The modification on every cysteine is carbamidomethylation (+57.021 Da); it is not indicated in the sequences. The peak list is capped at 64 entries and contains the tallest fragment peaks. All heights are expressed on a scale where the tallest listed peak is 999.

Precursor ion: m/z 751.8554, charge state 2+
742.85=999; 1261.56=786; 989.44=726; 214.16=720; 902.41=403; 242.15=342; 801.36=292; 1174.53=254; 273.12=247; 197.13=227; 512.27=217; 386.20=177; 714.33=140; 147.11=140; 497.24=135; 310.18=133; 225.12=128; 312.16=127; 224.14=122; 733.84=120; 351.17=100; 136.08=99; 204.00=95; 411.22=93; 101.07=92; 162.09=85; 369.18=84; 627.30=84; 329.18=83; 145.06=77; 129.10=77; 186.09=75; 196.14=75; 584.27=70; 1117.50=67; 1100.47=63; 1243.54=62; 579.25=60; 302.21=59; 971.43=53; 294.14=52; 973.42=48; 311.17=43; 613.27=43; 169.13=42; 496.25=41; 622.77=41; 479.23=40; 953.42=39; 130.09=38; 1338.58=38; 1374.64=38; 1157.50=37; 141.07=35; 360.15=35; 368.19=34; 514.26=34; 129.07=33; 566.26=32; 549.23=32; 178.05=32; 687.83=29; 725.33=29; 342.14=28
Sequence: QLSGQSTSSDTTYK
Probability: 99%
Mods: none | Molecular formula: C61H99N17O27 | Intensity explained: 87% | Bonds covered: 13 of 13 | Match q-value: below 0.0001 | Order not shown by the fragments: none
Ions assigned:
742.85=999 (prec-H2O++); 1261.56=786 (y12); 989.44=726 (y9); 214.16=720 (a2); 902.41=403 (y8); 242.15=342 (b2); 801.36=292 (y7); 1174.53=254 (y11); 273.12=247 (SGQ internal); 197.13=227 (unassigned); 512.27=217 (y4); 386.20=177 (b4); 714.33=140 (y6); 147.11=140 (y1); 497.24=135 (b5-NH3); 310.18=133 (y2); 225.12=128 (b2-NH3); 312.16=127 (b3-NH3); 224.14=122 (b2-H2O); 733.84=120 (unassigned); 351.17=100 (unassigned); 136.08=99 (Imm-Y); 204.00=95 (unassigned); 411.22=93 (y3); 101.07=92 (a1); 162.09=85 (unassigned); 369.18=84 (b4-NH3); 627.30=84 (y5); 329.18=83 (b3); 145.06=77 (SG internal); 129.10=77 (y1-H2O); 186.09=75 (GQ internal); 196.14=75 (unassigned); 584.27=70 (b6-NH3); 1117.50=67 (y10); 1100.47=63 (y10-NH3); 1243.54=62 (y12-H2O); 579.25=60 (y11-NH3++); 302.21=59 (unassigned); 971.43=53 (y9-H2O); 294.14=52 (unassigned); 973.42=48 (b10-H2O); 311.17=43 (b3-H2O); 613.27=43 (unassigned); 169.13=42 (unassigned); 496.25=41 (b5-H2O); 622.77=41 (y12-NH3++); 479.23=40 (unassigned); 953.42=39 (unassigned); 130.09=38 (y1-NH3); 1338.58=38 (b13-H2O); 1374.64=38 (y13); 1157.50=37 (y11-NH3); 141.07=35 (unassigned); 360.15=35 (SGQS internal); 368.19=34 (b4-H2O); 514.26=34 (b5); 129.07=33 (unassigned); 566.26=32 (unassigned); 549.23=32 (unassigned); 178.05=32 (unassigned); 687.83=29 (y13++); 725.33=29 (unassigned); 342.14=28 (unassigned)

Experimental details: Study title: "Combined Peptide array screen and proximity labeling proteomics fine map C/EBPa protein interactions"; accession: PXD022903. Species sampled: Homo sapiens. Sample conditions: strain: NB4; material: cells; extract: neutravidin pulldown of biotinylated proteins; method: BioID, label-free DDA, Q Exactive HF-X. For digestion, trypsin was used. Acquired with HCD fragmentation.